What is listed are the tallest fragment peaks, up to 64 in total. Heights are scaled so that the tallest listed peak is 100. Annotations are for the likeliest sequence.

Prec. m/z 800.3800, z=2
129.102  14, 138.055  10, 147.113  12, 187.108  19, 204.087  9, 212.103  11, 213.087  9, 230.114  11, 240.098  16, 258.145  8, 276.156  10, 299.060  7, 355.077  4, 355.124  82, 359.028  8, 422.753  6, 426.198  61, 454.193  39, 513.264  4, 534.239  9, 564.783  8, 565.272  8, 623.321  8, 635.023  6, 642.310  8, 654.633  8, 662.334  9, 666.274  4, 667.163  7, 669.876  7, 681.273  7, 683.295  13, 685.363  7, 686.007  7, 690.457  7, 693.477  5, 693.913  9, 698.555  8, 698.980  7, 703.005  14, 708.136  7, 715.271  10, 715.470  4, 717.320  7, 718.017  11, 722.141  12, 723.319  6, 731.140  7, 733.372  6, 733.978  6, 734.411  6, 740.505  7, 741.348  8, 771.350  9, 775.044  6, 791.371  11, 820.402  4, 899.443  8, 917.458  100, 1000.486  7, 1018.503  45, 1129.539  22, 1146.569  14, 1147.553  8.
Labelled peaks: 147.113 (y1) | 276.156 (y2) | 534.239 (y4) | 662.334 (y5) | 733.372 (y6) | 820.402 (y7) | 917.458 (y8) | 1018.503 (y9) | 1146.569 (y10) | 623.321 (y11(2+)) | 240.098 (b2) | 355.124 (b3) | 454.193 (b4) | 683.295 (b6) | 129.102 (y1-H2O) | 258.145 (y2-H2O) | 899.443 (y8-H2O) | 1000.486 (y9-H2O) | 1129.539 (y10-NH3) | 564.783 (y10-H2O(2+)) | 565.272 (y10-NH3(2+)) | 666.274 (b6-NH3) | 212.103 (a2) | 426.198 (a4) | 791.371 (prec-H2O(2+)) | 230.114 (internal-QT) | 513.264 (internal-PSAKE) | 642.310 (internal-PSAKEE)
Hits:
#1 [Gln->pyro-Glu]-QQDVQTPSAKEEEK (prob. 99%)
Modifications: cyclisation to pyroglutamate on the N-terminus
Chemical formula: C66H106N18O28
Monoisotopic mass: 1598.7424 Da
Precursor error: +1.9 ppm
Explained intensity: 66%
Bonds covered: 11 of 13
Taxon: Homo sapiens
Neutral mass: 1598.745 Da
Order not fixed by the main ion series: Q1-Q2

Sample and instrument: This one is from Homo sapiens. The sample: material: ejaculated spermatozoa. Proteins were digested with trypsin. Peptides were fragmented with HCD.